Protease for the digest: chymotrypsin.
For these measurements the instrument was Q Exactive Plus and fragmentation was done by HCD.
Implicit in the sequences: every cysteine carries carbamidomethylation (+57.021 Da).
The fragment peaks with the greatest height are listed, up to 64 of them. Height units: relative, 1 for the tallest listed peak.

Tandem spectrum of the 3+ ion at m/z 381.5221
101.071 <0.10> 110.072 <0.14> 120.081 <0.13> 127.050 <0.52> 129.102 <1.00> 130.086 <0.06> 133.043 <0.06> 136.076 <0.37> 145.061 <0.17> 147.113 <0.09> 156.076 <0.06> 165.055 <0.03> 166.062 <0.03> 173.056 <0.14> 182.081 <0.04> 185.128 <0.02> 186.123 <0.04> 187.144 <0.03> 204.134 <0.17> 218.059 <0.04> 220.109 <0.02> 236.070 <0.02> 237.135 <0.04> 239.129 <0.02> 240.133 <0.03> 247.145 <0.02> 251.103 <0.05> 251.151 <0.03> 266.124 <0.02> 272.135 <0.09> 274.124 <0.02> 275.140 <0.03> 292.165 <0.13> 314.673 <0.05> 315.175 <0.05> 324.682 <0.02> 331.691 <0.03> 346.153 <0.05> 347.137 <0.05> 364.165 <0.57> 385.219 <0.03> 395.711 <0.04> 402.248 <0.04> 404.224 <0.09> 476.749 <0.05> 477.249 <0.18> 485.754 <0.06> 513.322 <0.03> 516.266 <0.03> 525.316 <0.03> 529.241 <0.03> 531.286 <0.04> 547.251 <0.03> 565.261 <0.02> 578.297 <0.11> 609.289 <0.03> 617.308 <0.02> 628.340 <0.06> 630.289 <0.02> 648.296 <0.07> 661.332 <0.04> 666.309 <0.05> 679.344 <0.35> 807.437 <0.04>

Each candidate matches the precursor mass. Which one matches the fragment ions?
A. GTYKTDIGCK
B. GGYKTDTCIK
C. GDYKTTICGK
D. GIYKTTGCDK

Answer: C

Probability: 99%
Identified fragments:
129.102: y1-H2O
364.165: y3
136.076: imm Y
679.344: y6
477.249: y4
204.134: y2
145.061: a2
173.056: b2
292.165: int(YK)
578.297: y5
147.113: y1
404.224: y7^2
648.296: b6-H2O
130.086: y1-NH3
485.754: y8^2
133.043: imm C(cam)
347.137: y3-NH3
346.153: y3-H2O
666.309: b6
476.749: y8-H2O^2
661.332: y6-H2O
218.059: int(CG)
186.123: y2-H2O
395.711: y7-NH3^2
807.437: y7
547.251: b5-H2O
274.124: int(IC)
565.261: b5
239.129: y4^2